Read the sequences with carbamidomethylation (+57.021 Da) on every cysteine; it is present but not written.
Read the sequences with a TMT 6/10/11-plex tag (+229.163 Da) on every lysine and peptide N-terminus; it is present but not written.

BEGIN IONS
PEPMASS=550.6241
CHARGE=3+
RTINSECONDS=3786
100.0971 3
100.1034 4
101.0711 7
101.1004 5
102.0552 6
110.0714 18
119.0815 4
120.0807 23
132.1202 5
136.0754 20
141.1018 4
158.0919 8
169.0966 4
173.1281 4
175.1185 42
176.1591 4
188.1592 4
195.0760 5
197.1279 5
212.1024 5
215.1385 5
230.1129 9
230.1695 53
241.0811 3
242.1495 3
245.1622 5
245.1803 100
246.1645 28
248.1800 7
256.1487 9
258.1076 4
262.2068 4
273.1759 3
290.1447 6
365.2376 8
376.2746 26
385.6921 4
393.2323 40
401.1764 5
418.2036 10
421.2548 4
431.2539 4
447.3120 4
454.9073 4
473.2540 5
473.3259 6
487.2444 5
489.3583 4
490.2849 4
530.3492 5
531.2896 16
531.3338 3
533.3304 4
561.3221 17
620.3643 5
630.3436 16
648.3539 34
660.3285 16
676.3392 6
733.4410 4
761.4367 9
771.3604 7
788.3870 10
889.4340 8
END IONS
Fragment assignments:
101.0711 imm(Q)
102.0552 imm(E)
136.0754 imm(Y)
158.0919 y1-NH3
175.1185 y1
230.1695 tag ion
290.1447 y2
365.2376 a1
385.6921 y6-H2O²⁺
393.2323 b1
401.1764 y3-NH3
418.2036 y3
490.2849 b2
531.2896 y4
533.3304 a3
561.3221 b3
630.3436 b4-H2O
648.3539 b4
660.3285 y5
733.4410 a5
761.4367 b5
771.3604 y6-NH3
788.3870 y6
889.4340 y7
Assignment: YPASLTQELQDR 0.99
PTMs: only the fixed ones
Share of listed intensity explained: 50%
Protein match: Protein mono-ADP-ribosyltransferase PARP9 (Parp9, Q8CAS9)
Species: Mus musculus
Measured neutral mass: 1648.850 Da
Order taken from the database: none

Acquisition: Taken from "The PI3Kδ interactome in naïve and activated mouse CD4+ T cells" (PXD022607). The analysed material came from Mus musculus. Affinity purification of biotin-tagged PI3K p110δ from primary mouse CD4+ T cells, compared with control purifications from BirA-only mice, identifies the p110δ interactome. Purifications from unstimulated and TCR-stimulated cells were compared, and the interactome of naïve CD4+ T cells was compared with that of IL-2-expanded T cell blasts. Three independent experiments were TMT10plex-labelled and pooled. Conditions of this sample: material: CD4+ T cell blasts; extract: streptavidin affinity purification; mixed: p110δ-AviTag vs control pull-down, unstimulated vs TCR-stimulated. The proteins were cleaved with trypsin. Precursors were fragmented using HCD; instrument: Q Exactive Plus.